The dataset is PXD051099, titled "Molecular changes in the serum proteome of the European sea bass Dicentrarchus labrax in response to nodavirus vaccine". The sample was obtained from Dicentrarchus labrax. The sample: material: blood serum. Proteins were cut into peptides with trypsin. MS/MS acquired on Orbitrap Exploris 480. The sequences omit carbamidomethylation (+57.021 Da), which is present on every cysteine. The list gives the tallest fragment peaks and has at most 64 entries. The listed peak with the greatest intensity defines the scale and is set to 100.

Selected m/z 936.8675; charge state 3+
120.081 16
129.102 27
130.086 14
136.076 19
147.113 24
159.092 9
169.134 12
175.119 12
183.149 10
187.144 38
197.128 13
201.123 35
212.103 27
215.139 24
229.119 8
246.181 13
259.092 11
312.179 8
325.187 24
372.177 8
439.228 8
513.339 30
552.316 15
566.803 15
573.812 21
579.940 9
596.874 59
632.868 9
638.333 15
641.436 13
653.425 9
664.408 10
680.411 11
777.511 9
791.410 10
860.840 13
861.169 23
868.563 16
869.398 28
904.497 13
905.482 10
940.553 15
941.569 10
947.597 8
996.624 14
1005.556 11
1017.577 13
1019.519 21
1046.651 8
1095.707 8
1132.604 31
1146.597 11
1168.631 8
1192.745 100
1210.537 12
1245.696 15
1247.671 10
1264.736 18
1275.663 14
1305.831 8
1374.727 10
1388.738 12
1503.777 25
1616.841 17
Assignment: DIPINHSLELIQ(+0.98)ELPVQNLKPAVVK, 98%
Chemical formula: C128H214N32O38 | Cleavages seen: 14 of 24 | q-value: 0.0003 | Residues the ladder does not order: D1-I2, P3-E9, N18-L19, P21-V23
Peak identities: y1 +K 147.113, y2 +V 246.181, y5 +PAV 513.339, y6 +K 641.436, y8 +NL 868.563, y9 +Q 996.624, y10 +V 1095.707, y11 +P 1192.745, y11 2+ 596.874, y12 +L 1305.831, y12 2+ 653.425, b2 +DI 229.119, b9 1019.519, b10 +L 1132.604, b10 2+ 566.803, b11 +I 1245.696, b12 +Q(+0.98) 1374.727, b13 +E 1503.777, b14 +L 1616.841, y1-H2O 129.102, y1-NH3 130.086, a2 201.123, internal-PV-CO 169.134, internal-PV 197.128, internal-Q(+0.98)E 259.092, internal-PIN 325.187, internal-IQ(+0.98)E 372.177, internal-PVQN 439.228, internal-PVQNL 552.316, internal-PVQNLK 680.411